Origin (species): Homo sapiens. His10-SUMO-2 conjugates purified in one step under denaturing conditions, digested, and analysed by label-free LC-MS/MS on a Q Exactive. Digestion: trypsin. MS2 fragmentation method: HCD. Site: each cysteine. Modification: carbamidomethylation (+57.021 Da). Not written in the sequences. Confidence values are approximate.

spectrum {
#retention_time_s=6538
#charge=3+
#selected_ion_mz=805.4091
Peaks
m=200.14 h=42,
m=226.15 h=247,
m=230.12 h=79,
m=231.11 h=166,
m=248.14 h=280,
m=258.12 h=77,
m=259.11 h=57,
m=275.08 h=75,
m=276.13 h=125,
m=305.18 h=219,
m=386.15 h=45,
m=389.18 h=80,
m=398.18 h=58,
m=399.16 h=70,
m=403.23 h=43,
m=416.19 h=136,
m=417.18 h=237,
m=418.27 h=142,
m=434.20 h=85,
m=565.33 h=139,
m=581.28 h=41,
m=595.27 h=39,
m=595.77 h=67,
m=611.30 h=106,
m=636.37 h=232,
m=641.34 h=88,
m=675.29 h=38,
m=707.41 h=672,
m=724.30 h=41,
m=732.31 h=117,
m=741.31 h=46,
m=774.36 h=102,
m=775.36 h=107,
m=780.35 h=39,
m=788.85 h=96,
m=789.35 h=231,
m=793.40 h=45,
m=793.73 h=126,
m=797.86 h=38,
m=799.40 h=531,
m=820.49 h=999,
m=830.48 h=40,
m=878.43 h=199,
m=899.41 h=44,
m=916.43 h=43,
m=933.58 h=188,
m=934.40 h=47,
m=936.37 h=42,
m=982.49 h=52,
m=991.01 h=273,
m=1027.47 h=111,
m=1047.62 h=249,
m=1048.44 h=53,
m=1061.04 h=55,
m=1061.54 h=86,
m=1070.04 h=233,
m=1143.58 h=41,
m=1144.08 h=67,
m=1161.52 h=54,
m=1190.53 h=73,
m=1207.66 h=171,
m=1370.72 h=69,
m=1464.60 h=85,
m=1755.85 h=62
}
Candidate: QFGTPKPCQYCNIIAAFIGTK
Confidence: 99%
PTMs: only the fixed ones
Formula: C109H168N28O30S2
Calculated mass: 2413.1923 Da
Error: +5.5 ppm
Backbone bonds with an ion: 15 of 20
Protein match: Protein FAM76B (FAM76B, Q5HYJ3)
Measured neutral mass: 2413.205 Da
Identified fragments: {"a(2)": 248.14, "b(2)-NH3": 259.11, "CN internal": 275.08, "b(2)": 276.13, "y(3)": 305.18, "PCQ internal": 386.15, "IAAF internal": 403.23, "b(4)-H2O": 416.19, "b(4)-NH3": 417.18, "y(4)": 418.27, "b(4)": 434.20, "y(5)": 565.33, "b(10)-H2O 2+": 595.27, "b(10)-NH3 2+": 595.77, "PKPCQ internal": 611.30, "y(6)": 636.37, "b(6)-H2O": 641.34, "b(11)-H2O 2+": 675.29, "y(7)": 707.41, "b(12)-H2O 2+": 732.31, "b(12) 2+": 741.31, "PKPCQY internal": 774.36, "b(13)-H2O 2+": 788.85, "b(13)-NH3 2+": 789.35, "b(13) 2+": 797.86, "parent-H2O 3+": 799.40, "y(8)": 820.49, "y(15) 2+": 878.43, "b(8)-NH3": 899.41, "b(8)": 916.43, "y(9)": 933.58, "y(17)-NH3 2+": 982.49, "y(17) 2+": 991.01, "b(9)-NH3": 1027.47, "y(10)": 1047.62, "y(19)-H2O 2+": 1061.04, "y(19)-H2O 2+ iso1": 1061.54, "y(19) 2+": 1070.04, "y(20) 2+": 1143.58, "y(20) 2+ iso1": 1144.08, "b(10)-NH3": 1190.53, "y(11)": 1207.66, "y(12)": 1370.72, "b(12)-NH3": 1464.60, "y(15)": 1755.85}